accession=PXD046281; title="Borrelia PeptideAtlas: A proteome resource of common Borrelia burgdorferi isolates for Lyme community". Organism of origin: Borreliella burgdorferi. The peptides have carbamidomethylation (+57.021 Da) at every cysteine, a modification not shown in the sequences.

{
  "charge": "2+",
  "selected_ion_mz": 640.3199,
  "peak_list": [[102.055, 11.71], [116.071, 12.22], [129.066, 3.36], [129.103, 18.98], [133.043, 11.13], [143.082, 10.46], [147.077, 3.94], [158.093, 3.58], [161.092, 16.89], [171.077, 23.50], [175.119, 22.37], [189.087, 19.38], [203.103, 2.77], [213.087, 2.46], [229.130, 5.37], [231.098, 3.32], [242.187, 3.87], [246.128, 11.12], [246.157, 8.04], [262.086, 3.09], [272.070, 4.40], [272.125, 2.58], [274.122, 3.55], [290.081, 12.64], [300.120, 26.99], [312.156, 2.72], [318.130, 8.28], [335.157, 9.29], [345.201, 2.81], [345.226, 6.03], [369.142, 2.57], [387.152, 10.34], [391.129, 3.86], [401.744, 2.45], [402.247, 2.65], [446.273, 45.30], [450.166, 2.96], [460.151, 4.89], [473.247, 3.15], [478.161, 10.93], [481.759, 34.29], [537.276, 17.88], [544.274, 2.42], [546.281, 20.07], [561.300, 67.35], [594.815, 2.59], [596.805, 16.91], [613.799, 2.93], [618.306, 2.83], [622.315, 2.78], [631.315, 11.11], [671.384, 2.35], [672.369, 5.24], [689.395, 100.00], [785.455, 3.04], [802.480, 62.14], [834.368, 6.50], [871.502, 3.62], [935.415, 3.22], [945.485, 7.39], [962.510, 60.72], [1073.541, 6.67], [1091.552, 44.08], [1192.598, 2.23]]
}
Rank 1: STECLKDTVAR, 99%
Molecular formula: C51H90N16O20S | Calculated monoisotopic mass: 1278.6238 Da | Explained intensity: 89% | Observed mass: 1278.625 Da
Assignments: 175.119 y1, 246.157 y2, 345.226 y3, 446.273 y4, 561.300 y5, 689.395 y6, 345.201 y6++, 802.480 y7, 401.744 y7++, 962.510 y8, 481.759 y8++, 1091.552 y9, 546.281 y9++, 1192.598 y10, 596.805 y10++, 189.087 b2, 318.130 b3, 478.161 b4, 834.368 b7, 935.415 b8, 158.093 y1-NH3, 229.130 y2-NH3, 544.274 y5-NH3, 671.384 y6-H2O, 672.369 y6-NH3, 785.455 y7-NH3, 945.485 y8-NH3, 473.247 y8-NH3++, 1073.541 y9-H2O, 537.276 y9-H2O++, 171.077 b2-H2O, 300.120 b3-H2O, 460.151 b4-H2O, 161.092 a2, 450.166 a4, 631.315 p-H2O++, 203.103 TE-CO internal, 213.087 TE-H2O internal, 231.098 TE internal, 242.187 LK internal, 246.128 CL-CO internal, 262.086 EC-CO internal, 272.070 EC-H2O internal, 274.122 CL internal, 290.081 EC internal, 391.129 TEC internal, 102.055 E immonium, 133.043 C(cam) immonium